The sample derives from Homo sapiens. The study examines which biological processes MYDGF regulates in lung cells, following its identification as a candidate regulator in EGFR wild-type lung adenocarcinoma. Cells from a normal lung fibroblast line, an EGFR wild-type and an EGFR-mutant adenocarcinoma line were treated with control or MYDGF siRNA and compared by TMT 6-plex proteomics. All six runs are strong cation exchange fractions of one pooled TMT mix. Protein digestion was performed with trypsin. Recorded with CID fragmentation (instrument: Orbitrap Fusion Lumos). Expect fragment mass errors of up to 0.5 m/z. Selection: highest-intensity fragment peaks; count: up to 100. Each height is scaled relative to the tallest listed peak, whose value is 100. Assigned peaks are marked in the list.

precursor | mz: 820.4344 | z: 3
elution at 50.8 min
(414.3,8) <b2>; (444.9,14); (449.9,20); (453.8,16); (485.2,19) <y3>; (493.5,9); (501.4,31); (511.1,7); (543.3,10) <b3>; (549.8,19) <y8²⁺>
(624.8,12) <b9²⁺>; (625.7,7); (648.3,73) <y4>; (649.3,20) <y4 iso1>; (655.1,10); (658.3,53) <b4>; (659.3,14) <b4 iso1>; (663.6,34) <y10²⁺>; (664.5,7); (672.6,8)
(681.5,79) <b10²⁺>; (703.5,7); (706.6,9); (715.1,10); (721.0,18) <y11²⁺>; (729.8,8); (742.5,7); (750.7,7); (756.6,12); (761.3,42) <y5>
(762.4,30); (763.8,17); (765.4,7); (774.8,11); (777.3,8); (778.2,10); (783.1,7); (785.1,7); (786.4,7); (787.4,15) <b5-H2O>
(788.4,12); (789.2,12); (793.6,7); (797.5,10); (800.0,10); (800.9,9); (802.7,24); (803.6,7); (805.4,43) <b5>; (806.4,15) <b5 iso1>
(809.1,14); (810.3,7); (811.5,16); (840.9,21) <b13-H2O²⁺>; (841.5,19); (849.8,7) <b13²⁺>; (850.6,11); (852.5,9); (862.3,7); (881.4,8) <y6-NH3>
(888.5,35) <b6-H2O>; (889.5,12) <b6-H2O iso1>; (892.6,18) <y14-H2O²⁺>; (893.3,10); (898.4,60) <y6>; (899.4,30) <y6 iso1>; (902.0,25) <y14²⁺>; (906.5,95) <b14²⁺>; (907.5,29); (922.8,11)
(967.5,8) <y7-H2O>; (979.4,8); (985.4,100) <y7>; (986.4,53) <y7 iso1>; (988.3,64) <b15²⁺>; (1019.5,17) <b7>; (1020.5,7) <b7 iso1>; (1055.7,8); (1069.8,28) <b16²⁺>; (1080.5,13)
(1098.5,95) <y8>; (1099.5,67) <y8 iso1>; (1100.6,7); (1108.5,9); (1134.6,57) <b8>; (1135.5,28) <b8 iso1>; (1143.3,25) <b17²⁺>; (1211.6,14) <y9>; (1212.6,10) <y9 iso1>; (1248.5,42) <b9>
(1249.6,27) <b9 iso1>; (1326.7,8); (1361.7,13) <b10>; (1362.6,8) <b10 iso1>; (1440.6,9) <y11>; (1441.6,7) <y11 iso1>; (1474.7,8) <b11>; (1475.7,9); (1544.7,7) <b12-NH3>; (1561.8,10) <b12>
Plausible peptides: {"[+229.1629]-ALEDFTLDNILSHIYYFR": 0.99}
Theoretical neutral mass: 2458.2736 Da
Precursor mass error: +3.2 ppm
Backbone bonds with an ion: 15 of 17
Protein match: DNA repair protein RAD51 homolog 3 (RAD51C, O43502)
Residues: 195-212
Taxon: Homo sapiens
Measured neutral mass: 2458.281 Da
Stretches of unproven order: A1-L2, T6-L7